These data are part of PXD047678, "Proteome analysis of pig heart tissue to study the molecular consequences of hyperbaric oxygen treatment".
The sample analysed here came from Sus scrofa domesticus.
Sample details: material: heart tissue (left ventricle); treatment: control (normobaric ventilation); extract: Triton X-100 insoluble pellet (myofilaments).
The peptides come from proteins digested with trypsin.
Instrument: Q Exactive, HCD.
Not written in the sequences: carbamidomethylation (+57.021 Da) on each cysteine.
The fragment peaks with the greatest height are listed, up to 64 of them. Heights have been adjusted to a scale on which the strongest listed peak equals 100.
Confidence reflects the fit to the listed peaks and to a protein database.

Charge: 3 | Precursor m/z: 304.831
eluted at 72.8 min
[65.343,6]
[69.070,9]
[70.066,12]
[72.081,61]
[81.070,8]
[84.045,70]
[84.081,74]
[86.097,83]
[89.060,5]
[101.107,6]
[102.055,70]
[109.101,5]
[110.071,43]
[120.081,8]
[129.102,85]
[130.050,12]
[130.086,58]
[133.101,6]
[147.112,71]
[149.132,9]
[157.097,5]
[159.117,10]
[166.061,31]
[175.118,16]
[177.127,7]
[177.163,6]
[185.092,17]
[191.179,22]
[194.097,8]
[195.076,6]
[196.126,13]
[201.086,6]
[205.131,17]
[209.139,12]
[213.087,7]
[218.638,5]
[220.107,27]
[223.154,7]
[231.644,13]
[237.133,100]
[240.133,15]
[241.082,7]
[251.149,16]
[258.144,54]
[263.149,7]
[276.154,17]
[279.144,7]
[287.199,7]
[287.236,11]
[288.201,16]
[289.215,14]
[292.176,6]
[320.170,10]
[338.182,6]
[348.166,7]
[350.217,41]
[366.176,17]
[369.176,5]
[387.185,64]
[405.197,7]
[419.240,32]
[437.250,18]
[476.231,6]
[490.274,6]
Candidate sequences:
1) VHLSAEEK | near certain, 99%
PTMs: none; Chemical formula: C39H65N11O14; Explained intensity: 72%
Peak annotations: 147.11 y1 | 276.15 y2 | 405.20 y3 | 476.23 y4 | 237.13 b2 | 350.22 b3 | 437.25 b4 | 129.10 y1-H2O | 130.09 y1-NH3 | 258.14 y2-H2O | 387.19 y3-H2O | 194.10 y3-H2O²⁺ | 419.24 b4-H2O | 490.27 b5-H2O | 209.14 a2 | 201.09 AE internal | 223.15 HL-CO internal | 251.15 HL internal | 320.17 HLS-H2O internal | 338.18 HLS internal | 72.08 immonium V | 84.05 immonium E-H2O | 84.08 immonium K-NH3 | 86.10 immonium L/I | 101.11 immonium K | 102.06 immonium E | 110.07 immonium H